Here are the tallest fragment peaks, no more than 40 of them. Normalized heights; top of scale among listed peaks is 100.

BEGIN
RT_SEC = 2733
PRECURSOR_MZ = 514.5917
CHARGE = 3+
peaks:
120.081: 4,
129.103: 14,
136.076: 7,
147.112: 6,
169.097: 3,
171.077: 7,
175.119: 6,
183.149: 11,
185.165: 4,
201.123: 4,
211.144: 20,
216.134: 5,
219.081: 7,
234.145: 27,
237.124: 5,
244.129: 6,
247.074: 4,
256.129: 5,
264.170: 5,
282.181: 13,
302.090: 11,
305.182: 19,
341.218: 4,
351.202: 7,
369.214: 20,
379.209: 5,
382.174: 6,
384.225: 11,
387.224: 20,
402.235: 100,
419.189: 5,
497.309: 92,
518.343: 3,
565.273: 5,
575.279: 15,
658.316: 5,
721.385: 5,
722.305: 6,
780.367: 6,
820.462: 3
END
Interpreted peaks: 136.076 (imm(Y)) | 169.097 (b2-NH3) | 175.119 (y1) | 369.214 (b4-NH3) | 419.189 (y3) | 575.279 (y5) | 658.316 (y6-CH4SO) | 721.385 (b7) | 722.305 (y6) | 820.462 (b8)
Peptide call: GKVTTYAVM(+15.99)GVEDR (confidence 0.90)
Modifications: oxidation on M9; Precursor error: -1.5 ppm; Share of listed intensity explained: 15%; Backbone bonds with an ion: 5 of 13; Protein: Large ribosomal subunit assembly factor BipA (bipA, A0A3Q8CM46); Location: 498-511; Measured neutral mass: 1540.753 Da; Stretches of unproven order: G1-A7, G10-V11, E12-D13

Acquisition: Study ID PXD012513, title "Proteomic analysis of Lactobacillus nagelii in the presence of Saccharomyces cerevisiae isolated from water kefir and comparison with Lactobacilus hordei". Experimental condition: organism: Liquorilactobacillus hordei; strain: TMW 1.1822; material: whole culture cells; treatment: none (single culture); time: 10 hour; medium: water kefir medium. The protease here was trypsin. How were the spectra acquired? On Q Exactive HF, using HCD.